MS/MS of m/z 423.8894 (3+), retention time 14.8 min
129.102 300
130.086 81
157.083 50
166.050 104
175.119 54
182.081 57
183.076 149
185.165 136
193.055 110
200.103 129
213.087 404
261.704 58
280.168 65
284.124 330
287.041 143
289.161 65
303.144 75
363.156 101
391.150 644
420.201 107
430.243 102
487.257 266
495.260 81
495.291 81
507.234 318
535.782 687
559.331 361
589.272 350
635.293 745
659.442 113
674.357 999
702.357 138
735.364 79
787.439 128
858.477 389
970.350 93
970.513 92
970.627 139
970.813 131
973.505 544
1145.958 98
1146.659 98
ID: AQPDALDANKAR
Certainty: 99%
Modified residues: none
Error: -0.7 ppm
Bonds covered: 7 of 11
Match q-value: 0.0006
Measured neutral mass: 1268.646 Da
Order not shown by the fragments: A1-Q2, A8-A11
Peak identities:
  175.119 y1
  559.331 y5
  280.168 y5^2
  674.357 y6
  787.439 y7
  858.477 y8
  973.505 y9
  487.257 y9^2
  535.782 y10^2
  200.103 b2
  183.076 b2-NH3
  213.087 int(PD)
  284.124 int(PDA)

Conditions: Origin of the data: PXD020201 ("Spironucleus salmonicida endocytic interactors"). Sample origin: Spironucleus salmonicida. Sample details: extract: native anti-HA co-immunoprecipitation eluate. Protein digestion was performed with trypsin. Acquisition was done on Orbitrap Fusion Lumos.